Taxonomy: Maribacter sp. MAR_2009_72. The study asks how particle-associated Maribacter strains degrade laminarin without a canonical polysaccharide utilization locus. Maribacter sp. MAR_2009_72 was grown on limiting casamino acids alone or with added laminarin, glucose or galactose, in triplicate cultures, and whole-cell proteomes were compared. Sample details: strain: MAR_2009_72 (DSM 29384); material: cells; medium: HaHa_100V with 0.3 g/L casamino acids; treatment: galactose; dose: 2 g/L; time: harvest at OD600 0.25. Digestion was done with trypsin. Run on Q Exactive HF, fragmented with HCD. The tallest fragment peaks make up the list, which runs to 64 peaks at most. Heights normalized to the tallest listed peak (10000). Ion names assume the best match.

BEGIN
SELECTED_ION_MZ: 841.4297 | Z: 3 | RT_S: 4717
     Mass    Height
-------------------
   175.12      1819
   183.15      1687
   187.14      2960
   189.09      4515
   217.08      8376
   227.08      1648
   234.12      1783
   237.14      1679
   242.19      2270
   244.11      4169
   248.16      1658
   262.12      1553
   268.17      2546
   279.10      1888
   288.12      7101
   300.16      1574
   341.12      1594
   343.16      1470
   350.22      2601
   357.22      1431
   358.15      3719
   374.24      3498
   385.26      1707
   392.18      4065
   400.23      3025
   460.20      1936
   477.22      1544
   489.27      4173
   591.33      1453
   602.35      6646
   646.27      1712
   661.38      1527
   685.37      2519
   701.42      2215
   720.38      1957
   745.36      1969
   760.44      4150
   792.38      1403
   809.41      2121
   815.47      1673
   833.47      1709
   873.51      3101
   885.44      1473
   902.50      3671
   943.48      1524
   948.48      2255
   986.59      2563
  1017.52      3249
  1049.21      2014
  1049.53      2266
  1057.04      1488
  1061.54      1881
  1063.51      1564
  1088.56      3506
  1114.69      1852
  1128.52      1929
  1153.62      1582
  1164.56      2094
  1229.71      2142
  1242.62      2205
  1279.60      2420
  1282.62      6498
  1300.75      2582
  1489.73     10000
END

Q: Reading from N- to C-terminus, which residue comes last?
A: Lysine (K).

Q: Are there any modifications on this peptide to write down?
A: Negative.

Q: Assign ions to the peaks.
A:
m/z 248.16: y2
m/z 591.33: y5
m/z 720.38: y6
m/z 833.47: y7
m/z 948.48: y8
m/z 1063.51: y9
m/z 1164.56: y10
m/z 1279.60: y11
m/z 1489.73: y13
m/z 745.36: y13^2+
m/z 809.41: y14^2+
m/z 1061.54: y18^2+
m/z 1153.62: y20^2+
m/z 217.08: b2
m/z 288.12: b3
m/z 792.38: b7
m/z 189.09: a2
m/z 300.16: ALD internal
m/z 392.18: LDY internal

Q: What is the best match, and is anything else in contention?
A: SEALDYLLKPIDTDDLEETITK
ID confidence: 0.99

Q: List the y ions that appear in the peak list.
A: y2, y5, y6, y7, y8, y9, y10, y11, y13, y14, y18 and y20.